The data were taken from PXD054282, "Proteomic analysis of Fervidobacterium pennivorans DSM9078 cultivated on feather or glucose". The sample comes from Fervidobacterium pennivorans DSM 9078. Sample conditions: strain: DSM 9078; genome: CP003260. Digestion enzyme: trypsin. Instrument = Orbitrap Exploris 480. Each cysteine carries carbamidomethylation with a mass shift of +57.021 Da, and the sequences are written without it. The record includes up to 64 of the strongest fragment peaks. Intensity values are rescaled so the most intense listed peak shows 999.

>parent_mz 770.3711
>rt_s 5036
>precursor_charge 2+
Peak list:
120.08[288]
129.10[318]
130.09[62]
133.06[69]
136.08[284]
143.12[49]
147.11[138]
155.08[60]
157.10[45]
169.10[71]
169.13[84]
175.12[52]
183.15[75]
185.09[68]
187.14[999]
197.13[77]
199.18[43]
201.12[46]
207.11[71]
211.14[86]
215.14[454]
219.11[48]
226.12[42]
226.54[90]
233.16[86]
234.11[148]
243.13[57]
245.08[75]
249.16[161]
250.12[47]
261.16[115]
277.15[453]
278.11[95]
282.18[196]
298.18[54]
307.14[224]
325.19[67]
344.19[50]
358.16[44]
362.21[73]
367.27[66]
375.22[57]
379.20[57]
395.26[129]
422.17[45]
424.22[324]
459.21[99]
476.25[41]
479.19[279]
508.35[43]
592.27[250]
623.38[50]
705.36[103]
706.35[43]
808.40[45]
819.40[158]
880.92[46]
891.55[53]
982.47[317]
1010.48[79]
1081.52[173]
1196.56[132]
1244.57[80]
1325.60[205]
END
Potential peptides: {"TLEDVYNILGDCK": 0.99}
Chemical formula: C66H106N16O24S; Calculated monoisotopic mass: 1538.7287 Da; Share of listed intensity explained: 53%; Bonds covered: 11 of 12; Source protein: Ribosomal RNA small subunit methyltransferase I (rsmI, H9UE62); Residues: 175-187; Organism: Fervidobacterium pennivorans; Order not shown by the fragments: T1-L2
Marked peaks: 129.10 is y1-H2O | 130.09 is y1-NH3 | 136.08 is imm Y | 147.11 is y1 | 187.14 is a2 | 197.13 is b2-H2O | 215.14 is b2 | 243.13 is internal LE | 245.08 is internal ED | 250.12 is internal YN-CO | 278.11 is internal YN | 307.14 is y2 | 358.16 is internal LED | 422.17 is y3 | 459.21 is b4 | 479.19 is y4 | 592.27 is y5 | 705.36 is y6 | 819.40 is y7 | 982.47 is y8 | 1196.56 is y10 | 1325.60 is y11